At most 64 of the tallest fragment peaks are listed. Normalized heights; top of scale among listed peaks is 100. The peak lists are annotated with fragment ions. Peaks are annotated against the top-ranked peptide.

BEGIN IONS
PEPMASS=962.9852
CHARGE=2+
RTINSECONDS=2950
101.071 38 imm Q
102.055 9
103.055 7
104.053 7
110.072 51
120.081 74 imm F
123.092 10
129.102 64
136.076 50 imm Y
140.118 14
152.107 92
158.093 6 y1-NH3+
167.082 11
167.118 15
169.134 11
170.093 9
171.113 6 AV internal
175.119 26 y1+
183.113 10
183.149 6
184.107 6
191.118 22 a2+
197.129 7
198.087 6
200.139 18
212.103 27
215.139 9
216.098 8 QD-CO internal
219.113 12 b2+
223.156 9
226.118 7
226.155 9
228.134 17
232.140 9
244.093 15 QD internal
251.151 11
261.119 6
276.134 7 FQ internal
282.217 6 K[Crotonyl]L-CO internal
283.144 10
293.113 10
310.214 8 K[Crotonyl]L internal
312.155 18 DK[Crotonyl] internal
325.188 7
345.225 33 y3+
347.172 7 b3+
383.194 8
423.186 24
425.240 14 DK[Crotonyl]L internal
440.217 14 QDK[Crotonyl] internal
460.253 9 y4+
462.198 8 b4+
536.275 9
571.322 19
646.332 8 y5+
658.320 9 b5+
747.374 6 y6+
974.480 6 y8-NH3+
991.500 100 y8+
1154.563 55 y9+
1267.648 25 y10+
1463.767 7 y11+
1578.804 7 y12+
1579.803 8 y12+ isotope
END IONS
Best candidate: AFQDK[Crotonyl]LYPFTWDAVR
Probability: 99%
Modifications: crotonylation on K5
Calculated monoisotopic mass: 1923.9519 Da
Precursor mass error: +2.0 ppm
Species: Escherichia coli
Measured neutral mass: 1923.956 Da
Order not shown by the fragments: A1-F2, P8-F9, A13-V14

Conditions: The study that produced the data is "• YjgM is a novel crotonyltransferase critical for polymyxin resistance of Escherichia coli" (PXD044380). The sample material stems from Escherichia coli. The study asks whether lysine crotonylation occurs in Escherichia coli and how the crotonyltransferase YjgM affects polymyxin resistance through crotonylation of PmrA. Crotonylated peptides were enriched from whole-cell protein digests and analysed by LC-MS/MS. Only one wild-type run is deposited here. Whole-cell protein digested with trypsin; crotonyl-lysine peptides enriched with anti-crotonyl resin; nanoLC on a 15 cm C18 column with a 40 min gradient; NSI Q Exactive Plus MS/MS. Conditions of this sample: material: whole-cell protein; genotype: wild type; extract: crotonyl-lysine peptide enrichment. Enzymatic digestion was performed using trypsin. For these spectra the fragmentation method was HCD.